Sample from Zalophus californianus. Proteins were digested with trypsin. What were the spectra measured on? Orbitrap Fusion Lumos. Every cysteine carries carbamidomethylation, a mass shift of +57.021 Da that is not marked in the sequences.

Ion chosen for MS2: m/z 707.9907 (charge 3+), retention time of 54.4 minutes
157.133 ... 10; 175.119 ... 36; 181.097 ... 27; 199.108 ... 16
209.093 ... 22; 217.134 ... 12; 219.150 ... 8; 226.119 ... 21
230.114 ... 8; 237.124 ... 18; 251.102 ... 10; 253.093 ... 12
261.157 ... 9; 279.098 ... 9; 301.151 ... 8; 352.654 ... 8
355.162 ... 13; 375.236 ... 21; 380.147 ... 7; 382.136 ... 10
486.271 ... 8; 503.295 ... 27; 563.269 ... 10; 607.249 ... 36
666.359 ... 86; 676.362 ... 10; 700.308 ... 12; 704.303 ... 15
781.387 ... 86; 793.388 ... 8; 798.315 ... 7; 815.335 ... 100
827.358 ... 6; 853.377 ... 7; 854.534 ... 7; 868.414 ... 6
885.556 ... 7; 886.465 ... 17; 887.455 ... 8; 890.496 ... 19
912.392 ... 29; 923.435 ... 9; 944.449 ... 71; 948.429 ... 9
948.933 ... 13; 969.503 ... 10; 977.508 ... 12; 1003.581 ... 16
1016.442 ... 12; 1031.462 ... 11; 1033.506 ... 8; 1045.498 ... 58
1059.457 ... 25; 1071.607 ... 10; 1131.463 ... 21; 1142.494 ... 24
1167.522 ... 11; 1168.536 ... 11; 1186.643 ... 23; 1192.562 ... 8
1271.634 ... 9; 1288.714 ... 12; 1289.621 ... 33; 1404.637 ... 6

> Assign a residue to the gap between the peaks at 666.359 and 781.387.
A gap of 115.028 fits aspartate (D), residue mass 115.027.

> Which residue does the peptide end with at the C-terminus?
Arginine, symbol R.

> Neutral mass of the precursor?
Neutral mass: 2120.950 Da; formula: (m/z − 1.00728) × 3.

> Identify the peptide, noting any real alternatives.
* EPPQEHDPFTYDYQSLR (very high, 99%)

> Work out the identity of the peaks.
815.335 -> b7-H2O; 666.359 -> y5; 781.387 -> y6; 944.449 -> y7; 1045.498 -> y8; 175.119 -> y1; 607.249 -> internal PQEHD; 1289.621 -> y10; 912.392 -> b8-H2O; 503.295 -> y4; 1059.457 -> b9-H2O; 209.093 -> b2-H2O; 375.236 -> y3; 226.119 -> internal PQ; 199.108 -> a2; 704.303 -> internal PPQEHD; 355.162 -> internal PQE; 948.933 -> y15 2+ 13C; 700.308 -> b6-H2O; 253.093 -> internal HD; 382.136 -> internal EHD; 251.102 -> internal YD-CO; 948.429 -> y15 2+; 279.098 -> internal YD; 1192.562 -> y9; 486.271 -> y4-NH3; 380.147 -> internal TYD; 1404.637 -> y11; 827.358 -> y13-NH3 2+

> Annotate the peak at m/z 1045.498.
The ion observed at m/z 1045.498 is y8. It represents the last 8 residues (TYDYQSLR), charge 1+.

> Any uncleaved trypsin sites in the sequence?
Count: 0.

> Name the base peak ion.
The ion observed at m/z 815.335 is b7-H2O. It represents the first 7 residues (EPPQEHD), charge 1+ after loss of water.

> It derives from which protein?
FXYD domain-containing ion transport regulator (FXYD1, A0A6J2F7N5), residues 21 to 37.